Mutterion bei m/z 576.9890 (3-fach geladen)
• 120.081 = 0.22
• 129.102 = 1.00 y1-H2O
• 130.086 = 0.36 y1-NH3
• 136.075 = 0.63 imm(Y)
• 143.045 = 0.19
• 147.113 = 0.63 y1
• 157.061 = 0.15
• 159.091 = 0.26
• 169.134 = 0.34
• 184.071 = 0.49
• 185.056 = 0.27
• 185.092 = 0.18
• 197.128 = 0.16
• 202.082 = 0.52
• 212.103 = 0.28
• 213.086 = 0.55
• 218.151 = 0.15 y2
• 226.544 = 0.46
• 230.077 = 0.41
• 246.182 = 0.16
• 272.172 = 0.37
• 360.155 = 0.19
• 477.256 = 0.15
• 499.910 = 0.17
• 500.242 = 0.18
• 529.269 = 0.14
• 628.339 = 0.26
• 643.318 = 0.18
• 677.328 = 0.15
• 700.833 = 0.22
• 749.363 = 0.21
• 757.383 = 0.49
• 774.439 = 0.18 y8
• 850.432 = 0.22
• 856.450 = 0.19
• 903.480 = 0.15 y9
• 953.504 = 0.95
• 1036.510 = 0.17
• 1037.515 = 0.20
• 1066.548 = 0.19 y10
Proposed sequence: LKPNPLYEDSGIALAK (highly likely)
Mods: none; Formula: C79H129N19O24; Precursor error: -0.4 ppm; Share of listed intensity explained: 27%; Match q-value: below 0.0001; Protein match: M18 family aminopeptidase (Ferpe_0782, H9UBK6); Species: Fervidobacterium pennivorans; Order taken from the database: L1-L6, D9-L14

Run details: Species sampled: Fervidobacterium pennivorans DSM 9078. Conditions of this sample: strain: DSM 9078; genome: CP003260. Peptides were produced with trypsin as the protease. The peptides were measured on Orbitrap Exploris 480.